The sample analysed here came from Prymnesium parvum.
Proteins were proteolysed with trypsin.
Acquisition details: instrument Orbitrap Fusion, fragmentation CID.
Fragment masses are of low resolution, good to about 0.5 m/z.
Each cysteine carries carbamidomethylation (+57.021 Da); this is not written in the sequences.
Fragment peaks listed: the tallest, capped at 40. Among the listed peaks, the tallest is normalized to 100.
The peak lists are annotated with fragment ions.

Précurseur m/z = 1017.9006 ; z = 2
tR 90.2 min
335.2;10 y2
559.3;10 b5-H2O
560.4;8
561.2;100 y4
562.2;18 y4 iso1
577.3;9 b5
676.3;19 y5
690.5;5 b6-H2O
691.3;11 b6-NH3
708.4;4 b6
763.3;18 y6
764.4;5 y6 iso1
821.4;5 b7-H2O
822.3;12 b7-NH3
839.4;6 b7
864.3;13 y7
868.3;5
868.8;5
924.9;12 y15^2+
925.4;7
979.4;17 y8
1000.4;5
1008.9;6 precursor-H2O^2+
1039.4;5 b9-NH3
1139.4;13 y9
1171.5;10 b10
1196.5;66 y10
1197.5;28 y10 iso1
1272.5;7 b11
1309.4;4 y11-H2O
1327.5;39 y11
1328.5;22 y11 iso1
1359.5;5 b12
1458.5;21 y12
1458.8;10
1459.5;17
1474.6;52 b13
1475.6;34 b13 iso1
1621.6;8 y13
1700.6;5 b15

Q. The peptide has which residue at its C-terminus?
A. The residue is arginine (R).

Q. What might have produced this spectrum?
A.
1. SVLNYMMGCDTSDPECR (0.99)

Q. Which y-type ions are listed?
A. y2, y4, y5, y6, y7, y8, y9, y10, y11, y12, y13 and y15.

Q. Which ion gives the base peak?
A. m/z 561.2 = y4; the last 4 residues (PECR), charge 1+.

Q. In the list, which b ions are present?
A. b5, b6, b7, b10, b11, b12, b13 and b15.

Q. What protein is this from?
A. Uncharacterized protein (AB1Y20_017598, A0AB34JKP4), residues 30 to 46.